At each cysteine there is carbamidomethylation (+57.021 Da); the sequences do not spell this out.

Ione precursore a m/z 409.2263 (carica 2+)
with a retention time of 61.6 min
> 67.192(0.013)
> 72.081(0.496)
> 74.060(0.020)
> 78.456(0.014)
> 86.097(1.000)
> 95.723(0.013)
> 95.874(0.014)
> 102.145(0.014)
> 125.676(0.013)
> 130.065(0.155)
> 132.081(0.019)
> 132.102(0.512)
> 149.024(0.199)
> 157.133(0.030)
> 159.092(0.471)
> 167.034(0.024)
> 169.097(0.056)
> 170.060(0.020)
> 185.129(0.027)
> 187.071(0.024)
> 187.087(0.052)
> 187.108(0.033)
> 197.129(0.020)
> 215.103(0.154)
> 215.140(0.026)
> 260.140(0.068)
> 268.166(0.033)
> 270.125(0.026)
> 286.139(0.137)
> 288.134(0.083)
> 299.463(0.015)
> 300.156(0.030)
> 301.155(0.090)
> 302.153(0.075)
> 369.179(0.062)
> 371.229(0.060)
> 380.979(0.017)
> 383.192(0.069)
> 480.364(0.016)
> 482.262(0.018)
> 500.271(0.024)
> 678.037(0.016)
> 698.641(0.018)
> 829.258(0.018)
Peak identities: y1 132.102 | b2 215.103 | b3 286.139 | b5 500.271 | b5-H2O 482.262 | a2 187.108 | int(AI-CO) 157.133 | int(AI) 185.129 | int(DA) 187.071 | int(IT-H2O) 197.129 | int(IT) 215.140 | int(TW-CO) 260.140 | int(TW-H2O) 270.125 | int(TW) 288.134 | int(DAI) 300.156 | Imm-V 72.081 | Imm-T 74.060 | Imm-L/I 86.097 | Imm-W 159.092
Best hit: VDAITWL
Probability correct: 0.98
Not ruled out: none found
Modifications: none
Formula: C39H60N8O11
Calculated monoisotopic mass: 816.4382 Da
Cleavages seen: 4 of 6
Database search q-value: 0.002
Precursor neutral mass: 816.438 Da
Residues the ladder does not order: V1-D2, I4-T5

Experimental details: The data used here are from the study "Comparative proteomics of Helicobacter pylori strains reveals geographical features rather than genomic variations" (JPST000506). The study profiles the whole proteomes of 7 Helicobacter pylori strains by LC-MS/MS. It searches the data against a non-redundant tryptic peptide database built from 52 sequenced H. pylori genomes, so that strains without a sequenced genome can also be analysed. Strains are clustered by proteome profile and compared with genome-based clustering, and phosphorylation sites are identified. Experimental condition: organism: Helicobacter pylori. Enzyme used for proteolysis: trypsin.